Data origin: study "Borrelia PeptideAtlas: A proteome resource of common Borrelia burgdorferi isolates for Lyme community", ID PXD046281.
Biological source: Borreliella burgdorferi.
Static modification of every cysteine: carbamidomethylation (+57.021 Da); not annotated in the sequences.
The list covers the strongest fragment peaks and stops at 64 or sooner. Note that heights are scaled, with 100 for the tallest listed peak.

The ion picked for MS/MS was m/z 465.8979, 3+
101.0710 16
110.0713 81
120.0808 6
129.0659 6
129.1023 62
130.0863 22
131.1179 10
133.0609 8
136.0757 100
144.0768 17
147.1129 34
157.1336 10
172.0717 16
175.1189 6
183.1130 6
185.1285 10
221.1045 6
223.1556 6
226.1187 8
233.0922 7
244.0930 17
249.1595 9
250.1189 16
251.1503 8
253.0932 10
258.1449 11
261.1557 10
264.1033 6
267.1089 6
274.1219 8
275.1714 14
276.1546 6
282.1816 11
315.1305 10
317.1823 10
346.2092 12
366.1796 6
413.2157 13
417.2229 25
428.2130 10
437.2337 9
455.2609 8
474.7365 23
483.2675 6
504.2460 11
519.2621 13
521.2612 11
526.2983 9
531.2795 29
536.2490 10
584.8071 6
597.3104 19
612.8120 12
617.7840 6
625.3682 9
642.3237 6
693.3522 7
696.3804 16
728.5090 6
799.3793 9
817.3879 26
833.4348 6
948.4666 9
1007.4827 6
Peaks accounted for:
- 129.1023: y1-H2O+
- 130.0863: y1-NH3+
- 136.0757: immonium Y
- 147.1129: y1+
- 261.1557: y2+
- 417.2229: y7++
- 531.2795: y9++
- 612.8120: y10++
- 833.4348: y7+
Candidate peptides:
* [Acetyl]-EYDLSKN[Deamidated]LENK (medium)
* [Acetyl]-EYDLSKNLEN[Deamidated]K (very low)
These differ only in where the modification sits.